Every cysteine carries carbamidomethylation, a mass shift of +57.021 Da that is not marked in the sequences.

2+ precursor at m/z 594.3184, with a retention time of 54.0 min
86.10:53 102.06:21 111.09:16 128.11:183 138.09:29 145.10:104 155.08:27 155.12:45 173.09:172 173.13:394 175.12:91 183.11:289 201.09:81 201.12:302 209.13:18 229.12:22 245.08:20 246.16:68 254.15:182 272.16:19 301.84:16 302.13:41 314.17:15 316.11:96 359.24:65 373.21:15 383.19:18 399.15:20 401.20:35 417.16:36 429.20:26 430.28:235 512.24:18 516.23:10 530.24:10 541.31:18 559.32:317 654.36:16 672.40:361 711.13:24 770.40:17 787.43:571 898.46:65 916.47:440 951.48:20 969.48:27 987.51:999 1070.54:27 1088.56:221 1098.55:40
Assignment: VTAEDLEALAR - 0.99
Modifications: none
Molecular formula: C50H86N14O19
Explained intensity: 91%
Bond coverage: 10 of 10
Taxon: Sordaria macrospora
Neutral mass: 1186.622 Da
Residues the ladder does not order: none
Peak assignments: 175.12 is y1; 246.16 is y2; 359.24 is y3; 430.28 is y4; 559.32 is y5; 672.40 is y6; 787.43 is y7; 916.47 is y8; 987.51 is y9; 1088.56 is y10; 201.12 is b2; 272.16 is b3; 401.20 is b4; 516.23 is b5; 541.31 is y5-H2O; 770.40 is y7-NH3; 898.46 is y8-H2O; 183.11 is b2-H2O; 254.15 is b3-H2O; 383.19 is b4-H2O; 173.13 is a2; 373.21 is a4; 145.10 is int. TA-CO; 155.08 is int. TA-H2O; 173.09 is int. TA; 201.09 is int. AE; 229.12 is int. DL; 245.08 is int. ED; 302.13 is int. TAE; 314.17 is int. LEA; 316.11 is int. AED; 417.16 is int. TAED; 429.20 is int. AEDL; 86.10 is immonium L/I; 102.06 is immonium E

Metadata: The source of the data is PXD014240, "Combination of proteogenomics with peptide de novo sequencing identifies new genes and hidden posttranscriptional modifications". Sample origin: Sordaria macrospora. Recorded for this sample: strain: R19027 (wild type); genotype: wild type; genome: PRJNA391581; material: mycelium; time: 7 days; medium: BMM liquid medium; method: trypsin digestion, pH 8. Digestion enzyme: trypsin.